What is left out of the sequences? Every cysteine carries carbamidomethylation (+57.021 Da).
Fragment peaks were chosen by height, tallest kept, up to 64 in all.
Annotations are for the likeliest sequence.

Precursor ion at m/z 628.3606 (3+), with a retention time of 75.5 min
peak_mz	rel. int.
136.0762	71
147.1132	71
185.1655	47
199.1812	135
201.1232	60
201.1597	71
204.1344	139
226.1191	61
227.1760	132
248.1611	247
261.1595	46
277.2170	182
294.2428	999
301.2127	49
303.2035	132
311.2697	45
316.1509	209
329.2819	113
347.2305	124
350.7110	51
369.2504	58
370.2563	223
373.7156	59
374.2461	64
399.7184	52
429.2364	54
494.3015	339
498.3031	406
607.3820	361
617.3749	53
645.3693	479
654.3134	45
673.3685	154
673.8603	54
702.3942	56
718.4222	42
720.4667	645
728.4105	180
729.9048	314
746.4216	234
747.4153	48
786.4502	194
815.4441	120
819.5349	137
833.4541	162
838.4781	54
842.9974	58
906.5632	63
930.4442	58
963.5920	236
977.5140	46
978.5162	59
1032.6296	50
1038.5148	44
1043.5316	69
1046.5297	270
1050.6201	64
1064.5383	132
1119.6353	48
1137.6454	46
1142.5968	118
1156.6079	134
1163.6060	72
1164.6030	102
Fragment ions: 147.1132: y1, 199.1812: internal LL-CO, 201.1232: internal VT, 227.1760: internal LL, 248.1611: y2, 261.1595: internal LF, 347.2305: y3, 373.7156: b6++, 374.2461: internal LLF, 494.3015: y4, 498.3031: b4, 607.3820: y5, 617.3749: a5, 645.3693: b5, 718.4222: a6, 720.4667: y6, 728.4105: b6-H2O, 746.4216: b6, 815.4441: b7-H2O, 819.5349: y7, 833.4541: b7, 906.5632: y8, 963.5920: y9, 977.5140: b9, 1046.5297: b10-H2O, 1050.6201: y10, 1064.5383: b10, 1119.6353: y11-H2O, 1137.6454: y11, 1163.6060: b11, 1164.6030: b11 isotope
Best match: RLVEFTSSGSVLLFVTK
How sure: secure, 99%
Molecular formula: C87H143N21O25
Theoretical neutral mass: 1882.0564 Da
Precursor mass error: +1.9 ppm
Matched intensity: 56%
Backbone bonds with an ion: 13 of 16
Protein match: ATP-dependent RNA helicase DDX42 (DDX42, Q86XP3)
Residues: 491-507
Species: Homo sapiens
Measured neutral mass: 1882.060 Da
Residues whose order the peaks leave open: R1-E4

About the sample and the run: This one is from Homo sapiens. Experimental condition: strain: U2OS; treatment: hydroxyurea; time: 2 h; extract: His10-SUMO-2 conjugate purification (denaturing). The peptides come from proteins digested with trypsin. The peptide ions were fragmented by HCD.